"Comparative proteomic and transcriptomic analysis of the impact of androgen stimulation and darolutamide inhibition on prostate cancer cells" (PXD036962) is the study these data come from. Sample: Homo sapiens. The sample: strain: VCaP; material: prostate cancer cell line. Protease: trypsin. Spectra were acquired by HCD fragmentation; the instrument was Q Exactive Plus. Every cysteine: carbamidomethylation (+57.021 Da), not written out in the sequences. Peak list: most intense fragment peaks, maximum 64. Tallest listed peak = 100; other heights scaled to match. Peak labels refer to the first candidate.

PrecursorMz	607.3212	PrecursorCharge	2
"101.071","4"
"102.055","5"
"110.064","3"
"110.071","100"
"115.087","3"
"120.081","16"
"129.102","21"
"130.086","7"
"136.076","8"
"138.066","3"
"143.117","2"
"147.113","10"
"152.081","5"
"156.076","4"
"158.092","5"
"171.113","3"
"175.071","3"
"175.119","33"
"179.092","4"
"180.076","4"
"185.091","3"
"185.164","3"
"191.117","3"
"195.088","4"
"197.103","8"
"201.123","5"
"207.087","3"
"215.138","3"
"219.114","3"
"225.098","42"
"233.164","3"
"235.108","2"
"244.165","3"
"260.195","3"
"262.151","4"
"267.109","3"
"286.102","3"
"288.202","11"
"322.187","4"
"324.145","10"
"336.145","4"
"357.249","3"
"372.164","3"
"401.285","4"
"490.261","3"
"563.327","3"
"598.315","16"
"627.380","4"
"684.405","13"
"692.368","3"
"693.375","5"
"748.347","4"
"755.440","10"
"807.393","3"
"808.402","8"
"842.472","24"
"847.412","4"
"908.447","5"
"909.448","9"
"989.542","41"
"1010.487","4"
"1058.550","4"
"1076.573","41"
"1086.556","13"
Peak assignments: y1 175.119, y2 288.202, y3 401.285, y5 627.380, y6 684.405, y7 755.440, y8 842.472, y9 989.542, y10 1076.573, b2 225.098, b3 372.164, y1-NH3 158.092, b2-H2O 207.087, a2 197.103, p-H2O++ 598.315, int(SF) 235.108, imm E 102.055, imm H 110.071, imm F 120.081
Call: HSFSAGPELLR 0.99
Modified residues: none; Chemical formula: C54H84N16O16; Calculated monoisotopic mass: 1212.6251 Da; Mass error: +2.2 ppm; Share of listed intensity explained: 64%; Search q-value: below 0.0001; Neutral mass: 1212.628 Da
Probably mixed in: DSTTDEQLFR/2 at m/z 606.28, with y2 322.187, y4 563.327, y5 692.368, y6 807.393, y7 908.447